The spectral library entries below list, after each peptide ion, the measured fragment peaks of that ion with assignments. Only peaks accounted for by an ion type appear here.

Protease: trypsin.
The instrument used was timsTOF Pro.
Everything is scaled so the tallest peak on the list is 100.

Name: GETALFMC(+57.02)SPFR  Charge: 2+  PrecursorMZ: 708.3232
270.106;11 (b3-H2O)
288.120;4 (b3)
341.143;25 (b4-H2O)
359.154;9 (b4)
419.240;4 (y3)
444.240;25 (a5)
454.223;17 (b5-H2O)
472.234;20 (b5)
472.708;5 (y7^2)
489.244;4 (y4-NH3)
506.268;21 (y4)
591.311;5 (a6)
619.303;6 (b6)
666.291;53 (y5)
797.336;64 (y6)
944.403;100 (y7)
1057.482;45 (y8)
1128.520;6 (y9)
1129.528;6 (y9 isotope)
1229.571;4 (y10)
Match confidence: 99%